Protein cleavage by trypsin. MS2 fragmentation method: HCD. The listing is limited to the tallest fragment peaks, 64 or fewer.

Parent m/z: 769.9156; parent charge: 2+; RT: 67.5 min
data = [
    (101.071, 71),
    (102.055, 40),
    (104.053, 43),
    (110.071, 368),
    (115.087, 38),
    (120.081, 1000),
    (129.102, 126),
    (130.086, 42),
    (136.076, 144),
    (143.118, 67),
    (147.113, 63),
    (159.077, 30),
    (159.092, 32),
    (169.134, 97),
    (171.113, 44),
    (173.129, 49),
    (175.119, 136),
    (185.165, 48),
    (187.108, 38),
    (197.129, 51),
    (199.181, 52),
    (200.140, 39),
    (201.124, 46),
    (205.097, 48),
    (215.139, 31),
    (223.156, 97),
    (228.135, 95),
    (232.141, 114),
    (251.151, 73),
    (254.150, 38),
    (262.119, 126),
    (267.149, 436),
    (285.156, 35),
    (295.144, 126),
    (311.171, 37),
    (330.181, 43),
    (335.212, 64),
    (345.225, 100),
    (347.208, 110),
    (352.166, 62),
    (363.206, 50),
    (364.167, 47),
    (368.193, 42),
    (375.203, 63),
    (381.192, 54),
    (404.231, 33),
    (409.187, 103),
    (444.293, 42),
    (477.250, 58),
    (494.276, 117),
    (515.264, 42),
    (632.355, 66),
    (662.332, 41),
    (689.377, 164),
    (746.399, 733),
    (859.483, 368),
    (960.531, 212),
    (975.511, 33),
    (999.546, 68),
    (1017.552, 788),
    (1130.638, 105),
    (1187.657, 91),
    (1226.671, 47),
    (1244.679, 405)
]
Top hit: FFGGLGTLGGGMVLGR (prob. 0.99)
Modifications: none | Molecular formula: C70H111N19O18S | Theoretical neutral mass: 1537.8075 Da | Error: +5.9 ppm | Precursor neutral mass: 1537.817 Da | Stretches of unproven order: G11-M12
Annotated peaks:
- y1, 175.119
- y2, 232.141
- y3, 345.225
- y4, 444.293
- y6, 632.355
- y7, 689.377
- y8, 746.399
- y9, 859.483
- y10, 960.531
- y11, 1017.552
- y12, 1130.638
- y13, 1187.657
- y14, 1244.679
- b2, 295.144
- b3, 352.166
- b4, 409.187
- y11-H2O, 999.546
- y14-H2O, 1226.671
- b7-H2O, 662.332
- a2, 267.149
- a4, 381.192
- int. GL-CO, 143.118
- int. GT, 159.077
- int. GL, 171.113
- int. TL-H2O, 197.129
- int. FG, 205.097
- int. TL, 215.139
- int. GGL, 228.135
- int. FGG, 262.119
- int. GGLG, 285.156
- int. FGGL, 375.203
- imm. M, 104.053
- imm. F, 120.081